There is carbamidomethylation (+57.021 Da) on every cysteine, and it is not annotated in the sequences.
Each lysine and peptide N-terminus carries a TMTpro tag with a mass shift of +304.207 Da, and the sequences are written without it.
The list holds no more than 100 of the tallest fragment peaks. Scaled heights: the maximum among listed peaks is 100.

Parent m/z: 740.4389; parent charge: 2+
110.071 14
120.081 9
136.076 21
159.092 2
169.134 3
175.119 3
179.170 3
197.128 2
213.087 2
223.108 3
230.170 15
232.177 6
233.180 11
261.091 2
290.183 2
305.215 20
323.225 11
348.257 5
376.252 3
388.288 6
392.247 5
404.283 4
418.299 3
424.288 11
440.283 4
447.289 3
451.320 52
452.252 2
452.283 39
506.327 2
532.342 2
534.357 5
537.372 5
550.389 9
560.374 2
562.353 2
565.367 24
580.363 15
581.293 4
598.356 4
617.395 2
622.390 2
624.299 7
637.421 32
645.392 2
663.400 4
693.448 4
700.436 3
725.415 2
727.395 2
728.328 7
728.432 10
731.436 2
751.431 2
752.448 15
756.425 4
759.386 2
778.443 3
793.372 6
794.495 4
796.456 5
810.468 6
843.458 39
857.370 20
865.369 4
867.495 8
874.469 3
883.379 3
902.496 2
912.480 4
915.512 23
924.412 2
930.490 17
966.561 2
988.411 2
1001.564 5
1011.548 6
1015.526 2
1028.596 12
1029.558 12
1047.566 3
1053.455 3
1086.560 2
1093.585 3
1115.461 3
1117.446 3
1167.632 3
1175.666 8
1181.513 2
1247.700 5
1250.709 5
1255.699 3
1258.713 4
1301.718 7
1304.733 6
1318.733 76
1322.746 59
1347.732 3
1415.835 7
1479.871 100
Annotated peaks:
* 451.320 = y1 +K
* 550.389 = y2 +V
* 637.421 = y3 +S
* 752.448 = y4 +D
* 915.512 = y5 +Y
* 1028.596 = y6 +I
* 452.283 = b1 +F
* 565.367 = b2 +I
* 728.432 = b3 +Y
* 843.458 = b4 +D
* 930.490 = b5 +S
* 1029.558 = b6 +V
* 912.480 = b5-H2O
* 1011.548 = b6-H2O
* 424.288 = a1
* 537.372 = a2
* 700.436 = a3
* 902.496 = a5
* 1001.564 = a6
* 731.436 = parent-H2O++
* 1479.871 = parent
* 120.081 = F immonium
* 136.076 = Y immonium
* 305.215 = cleaved tag
Proposed peptide: FIYDSVK
Estimated probability: 99%
Runners-up: none found
Molecular formula: C58[13C]14H112N10[15N]4O18; Theoretical neutral mass: 1478.8630 Da; Precursor error: +0.2 ppm; Explained intensity: 50%; Backbone bonds with an ion: 6 of 6; From protein: Solute carrier family 25 member 3 (Slc25a3, P16036); Position in protein: 325-331; Species: Rattus norvegicus; Termini: one end was not made by the enzyme; Order taken from the database: none

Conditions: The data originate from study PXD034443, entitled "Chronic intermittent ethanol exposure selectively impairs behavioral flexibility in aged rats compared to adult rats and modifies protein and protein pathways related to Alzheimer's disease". Organism of origin: Rattus norvegicus. Recorded for this sample: material: hippocampus; time: aged (70 weeks old at start); tmt mix: ethanol gavage and water gavage rats; fraction: 13. The protease used was trypsin. Instrument = Q Exactive HF.